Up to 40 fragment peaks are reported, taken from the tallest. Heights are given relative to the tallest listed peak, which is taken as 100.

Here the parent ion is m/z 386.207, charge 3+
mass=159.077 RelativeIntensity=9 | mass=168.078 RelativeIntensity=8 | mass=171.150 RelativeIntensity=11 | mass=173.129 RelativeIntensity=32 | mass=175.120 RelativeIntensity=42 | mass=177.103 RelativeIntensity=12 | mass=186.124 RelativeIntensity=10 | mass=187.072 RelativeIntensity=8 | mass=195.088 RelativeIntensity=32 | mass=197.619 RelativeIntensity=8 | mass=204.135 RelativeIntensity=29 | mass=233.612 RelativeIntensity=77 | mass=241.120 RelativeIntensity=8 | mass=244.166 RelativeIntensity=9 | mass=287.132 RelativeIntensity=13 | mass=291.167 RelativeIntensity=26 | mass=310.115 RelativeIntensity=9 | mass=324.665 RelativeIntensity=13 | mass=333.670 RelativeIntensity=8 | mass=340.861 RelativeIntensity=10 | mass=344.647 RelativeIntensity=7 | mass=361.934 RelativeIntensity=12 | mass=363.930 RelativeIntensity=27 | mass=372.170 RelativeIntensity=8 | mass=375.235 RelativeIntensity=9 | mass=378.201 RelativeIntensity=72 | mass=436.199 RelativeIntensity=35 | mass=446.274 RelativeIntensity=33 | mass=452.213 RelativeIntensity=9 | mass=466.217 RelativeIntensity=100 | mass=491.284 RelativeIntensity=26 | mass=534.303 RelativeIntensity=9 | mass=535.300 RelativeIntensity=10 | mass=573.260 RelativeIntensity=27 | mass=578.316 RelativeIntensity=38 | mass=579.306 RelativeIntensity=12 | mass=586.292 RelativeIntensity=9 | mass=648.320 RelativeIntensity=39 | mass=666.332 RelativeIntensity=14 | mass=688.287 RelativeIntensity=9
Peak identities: 186.12: y2-H2O | 195.09: int HG | 204.14: y2 | 233.61: b4++ | 291.17: y3 | 310.12: int HGD | 324.67: b6-H2O++ | 333.67: b6++ | 378.20: y4 | 466.22: b4 | 491.28: y5 | 578.32: y6 | 579.31: b5 | 648.32: b6-H2O | 666.33: b6
Best candidate: RHGDLSISSGK
Confidence in the match: firm, 99%
Alternatives: nothing close
Monoisotopic mass: 1155.5996 Da | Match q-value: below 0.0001 | Taxon: Ruegeria pomeroyi | Measured neutral mass: 1155.599 Da

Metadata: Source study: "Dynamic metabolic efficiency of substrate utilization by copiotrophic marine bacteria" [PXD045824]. Species in the dataset: Alteromonas macleodii and Ruegeria pomeroyi DSS-3. Recorded for this sample: strain: DSS-3; material: cells; medium: acetate. The digesting enzyme was trypsin. The data come from Orbitrap Fusion.